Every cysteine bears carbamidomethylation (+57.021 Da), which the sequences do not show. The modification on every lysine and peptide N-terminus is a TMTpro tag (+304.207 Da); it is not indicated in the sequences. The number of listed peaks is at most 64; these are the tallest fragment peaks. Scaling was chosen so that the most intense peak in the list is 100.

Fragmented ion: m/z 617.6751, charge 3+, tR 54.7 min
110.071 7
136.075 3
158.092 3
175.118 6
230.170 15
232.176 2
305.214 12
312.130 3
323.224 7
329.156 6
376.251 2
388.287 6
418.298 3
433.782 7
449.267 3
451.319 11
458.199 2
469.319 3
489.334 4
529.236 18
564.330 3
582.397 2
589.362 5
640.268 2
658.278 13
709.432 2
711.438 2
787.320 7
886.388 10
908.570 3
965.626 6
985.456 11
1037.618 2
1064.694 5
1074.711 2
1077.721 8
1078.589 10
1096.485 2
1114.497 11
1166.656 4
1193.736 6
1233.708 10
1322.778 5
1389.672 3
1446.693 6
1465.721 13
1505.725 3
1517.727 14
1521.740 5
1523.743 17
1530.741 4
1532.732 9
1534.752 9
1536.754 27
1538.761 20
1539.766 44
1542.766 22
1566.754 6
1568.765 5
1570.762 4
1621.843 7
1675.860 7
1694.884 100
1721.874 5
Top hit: KEVVEEAEN[-17.0265]GR
P(correct): 75%
Could also be: something else [25%]
Neutral mass: 1850.003 Da
Ion assignments:
y(5)+	529.236
y(6)+	658.278
intact tag	305.214
y(9)+	985.456
y(10)+	1114.497
y(8)+	886.388
y(7)+	787.320
b(2)++	433.782
y(3)+	329.156
b(5)+	1193.736
b(3)+	965.626
y(1)+	175.118
b(4)+	1064.694
b(6)+	1322.778
y(1)-NH3+	158.092
y(3)-NH3+	312.130
y(4)+	458.199
y(10)-H2O+	1096.485
y(6)-H2O+	640.268

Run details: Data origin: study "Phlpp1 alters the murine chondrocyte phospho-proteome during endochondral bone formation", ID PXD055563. The sample was prepared from Mus musculus. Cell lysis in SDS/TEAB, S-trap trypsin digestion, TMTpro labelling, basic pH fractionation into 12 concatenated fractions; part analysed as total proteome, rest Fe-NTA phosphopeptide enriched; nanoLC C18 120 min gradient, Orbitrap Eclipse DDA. Sample details: material: chondrocytes; extract: total protein (unenriched); fraction: 09. Cleavage enzyme: trypsin.